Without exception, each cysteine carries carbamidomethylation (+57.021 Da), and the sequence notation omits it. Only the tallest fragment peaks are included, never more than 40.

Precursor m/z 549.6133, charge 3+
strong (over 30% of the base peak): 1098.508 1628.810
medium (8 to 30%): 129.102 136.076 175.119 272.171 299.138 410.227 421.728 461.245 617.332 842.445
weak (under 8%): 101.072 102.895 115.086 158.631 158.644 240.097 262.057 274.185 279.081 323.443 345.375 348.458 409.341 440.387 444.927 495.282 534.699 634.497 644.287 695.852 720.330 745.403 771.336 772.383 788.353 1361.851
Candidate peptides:
1. QQEQKYPQGVASQR, probability 90%
Chemical formula: C69H111N23O24; Calculated monoisotopic mass: 1645.8172 Da; Share of listed intensity explained: 31%; Protein: Insulin-like growth factor 2 mRNA-binding protein 2 (IGF2BP2, Q9Y6M1); Location: 584-597; Species: Homo sapiens; Measured neutral mass: 1645.818 Da; Order not fixed by the main ion series: E3-Y6, G9-V10, A11-Q13
What each peak is:
175.12	y1
461.25	y4
617.33	y6
745.40	y7
842.45	y8
421.73	y8^2
695.85	y12^2
240.10	b2-NH3
788.35	b6-NH3
101.07	a1
136.08	Y immonium

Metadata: The sample material stems from Homo sapiens. Sample conditions: strain: HCT116; material: cells; treatment: DSP crosslinking; extract: immunoprecipitation, on-bead tryptic digest. The digesting enzyme was trypsin. Run on Q Exactive Plus. Where isotope peaks gave a fragment's charge, it was converted to its singly charged m/z.